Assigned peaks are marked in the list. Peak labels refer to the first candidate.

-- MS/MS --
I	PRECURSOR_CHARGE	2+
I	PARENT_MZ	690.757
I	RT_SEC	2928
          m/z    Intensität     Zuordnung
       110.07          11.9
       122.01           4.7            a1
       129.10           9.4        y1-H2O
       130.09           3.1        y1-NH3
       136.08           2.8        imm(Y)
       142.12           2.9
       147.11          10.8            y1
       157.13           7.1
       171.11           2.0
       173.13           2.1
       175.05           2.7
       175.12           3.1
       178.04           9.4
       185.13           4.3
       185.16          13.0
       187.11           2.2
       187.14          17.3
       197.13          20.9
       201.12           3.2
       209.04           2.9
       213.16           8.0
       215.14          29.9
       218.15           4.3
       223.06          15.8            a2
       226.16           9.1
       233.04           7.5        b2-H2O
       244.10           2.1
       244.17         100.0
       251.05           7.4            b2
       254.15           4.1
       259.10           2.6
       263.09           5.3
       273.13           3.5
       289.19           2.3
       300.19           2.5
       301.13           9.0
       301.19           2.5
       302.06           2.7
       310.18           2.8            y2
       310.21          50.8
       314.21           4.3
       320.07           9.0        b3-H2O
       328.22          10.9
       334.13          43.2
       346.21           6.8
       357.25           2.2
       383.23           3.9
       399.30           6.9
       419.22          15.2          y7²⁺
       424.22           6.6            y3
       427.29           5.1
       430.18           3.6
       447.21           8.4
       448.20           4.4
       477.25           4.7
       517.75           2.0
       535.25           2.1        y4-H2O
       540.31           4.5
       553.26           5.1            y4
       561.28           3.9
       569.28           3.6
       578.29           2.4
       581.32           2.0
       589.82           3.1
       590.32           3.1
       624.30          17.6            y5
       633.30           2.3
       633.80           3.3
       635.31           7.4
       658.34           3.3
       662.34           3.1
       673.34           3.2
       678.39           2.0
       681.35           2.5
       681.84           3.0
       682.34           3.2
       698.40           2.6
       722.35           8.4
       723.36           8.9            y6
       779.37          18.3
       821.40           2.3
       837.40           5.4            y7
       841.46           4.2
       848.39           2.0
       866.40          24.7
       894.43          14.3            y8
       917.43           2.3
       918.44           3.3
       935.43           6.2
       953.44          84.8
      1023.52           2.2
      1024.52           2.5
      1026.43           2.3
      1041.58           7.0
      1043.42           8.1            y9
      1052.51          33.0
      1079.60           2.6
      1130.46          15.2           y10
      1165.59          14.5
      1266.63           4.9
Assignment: C(mmts)TSC(mmts)GNVAENYK - 99%
Modifications: methylthio (MMTS) blocking on C1 and methylthio (MMTS) blocking on C4
Formula: C53H85N15O20S4
Explained intensity: 19%
Backbone bonds with an ion: 10 of 11
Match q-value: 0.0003
Measured neutral mass: 1379.499 Da
Order not fixed by the main ion series: C1-T2
Probable co-eluting peptide: ITLVSSGSGTMGAAK/2 at m/z 690.37, with b2 215.14, y2 218.15, y3 289.19, b3 328.22, y4 346.21, b4 427.29, y7 635.31, y8 722.35, y9 779.37, y10 866.40, y11 953.44, y12 1052.51, y13 1165.59, y14 1266.63

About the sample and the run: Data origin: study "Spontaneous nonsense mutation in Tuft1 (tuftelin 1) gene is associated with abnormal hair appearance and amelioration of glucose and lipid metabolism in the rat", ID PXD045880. Sample from Rattus norvegicus. Recorded for this sample: strain: BXH6 recombinant inbred; material: liver; genotype: Tuft1 nonsense mutant. The sample was digested using trypsin. The spectra come from Orbitrap Exploris 480, and fragmentation was by HCD.